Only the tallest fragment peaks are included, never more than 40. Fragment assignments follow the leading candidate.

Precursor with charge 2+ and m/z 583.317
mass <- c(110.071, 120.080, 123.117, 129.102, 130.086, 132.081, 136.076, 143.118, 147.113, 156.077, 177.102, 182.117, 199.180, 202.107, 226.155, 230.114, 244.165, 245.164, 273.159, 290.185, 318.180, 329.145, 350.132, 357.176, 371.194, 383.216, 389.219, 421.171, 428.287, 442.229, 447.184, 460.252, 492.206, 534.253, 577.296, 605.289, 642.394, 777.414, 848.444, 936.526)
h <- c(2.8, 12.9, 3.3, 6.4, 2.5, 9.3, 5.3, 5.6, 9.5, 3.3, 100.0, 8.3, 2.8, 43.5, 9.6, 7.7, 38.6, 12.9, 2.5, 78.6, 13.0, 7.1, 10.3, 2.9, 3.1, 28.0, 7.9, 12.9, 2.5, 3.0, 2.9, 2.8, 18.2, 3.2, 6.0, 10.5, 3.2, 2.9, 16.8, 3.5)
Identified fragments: 120.080 [immonium F], 129.102 [y1-18], 130.086 [y1-17], 136.076 [immonium Y], 147.113 [y1], 177.102 [a1], 226.155 [y2-18], 244.165 [y2], 290.185 [a2], 318.180 [b2], 350.132 [int(AYD)], 389.219 [b3], 421.171 [int(AAYD)], 428.287 [y4], 460.252 [b4], 777.414 [y7], 848.444 [y8]
Top candidate: (cam)-FLAAYDAIPK (75%)
Measured neutral mass: 1164.619 Da

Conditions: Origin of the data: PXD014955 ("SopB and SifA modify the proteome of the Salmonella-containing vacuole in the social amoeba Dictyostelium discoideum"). Organisms in this study: Dictyostelium discoideum and Salmonella enterica subsp. enterica serovar Typhimurium str. 14028S. The proteins had been digested by trypsin. Measured on Q Exactive (HCD).